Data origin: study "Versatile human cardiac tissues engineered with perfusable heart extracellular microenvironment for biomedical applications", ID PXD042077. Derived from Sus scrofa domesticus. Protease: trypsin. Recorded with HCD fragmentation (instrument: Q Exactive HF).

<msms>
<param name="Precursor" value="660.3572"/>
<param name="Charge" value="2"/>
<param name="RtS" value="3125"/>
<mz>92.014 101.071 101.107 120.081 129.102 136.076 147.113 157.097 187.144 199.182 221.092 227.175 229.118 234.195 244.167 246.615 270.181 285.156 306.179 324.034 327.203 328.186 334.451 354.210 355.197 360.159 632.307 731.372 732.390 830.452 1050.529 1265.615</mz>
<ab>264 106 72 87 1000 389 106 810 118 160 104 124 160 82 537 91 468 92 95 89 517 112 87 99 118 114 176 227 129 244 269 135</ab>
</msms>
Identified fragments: 101.07: Q immonium, 101.11: K immonium, 129.10: a1, 136.08: Y immonium, 147.11: y1, 157.10: b1, 221.09: int. GY, 229.12: int. VE, 244.17: y2, 270.18: b2, 327.20: b3, 328.19: int. VVE, 355.20: y3-NH3, 360.16: int. VEM, 632.31: y5, 731.37: y6, 830.45: y7, 1050.53: y9
Top hit: [Carbamyl]-ILGYVVEMQPK
Est. probability: 0.90
Modified residues: carbamylation on the N-terminus
Intensity explained: 77%
Cleavages seen: 8 of 10
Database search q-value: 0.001
Neutral mass: 1318.700 Da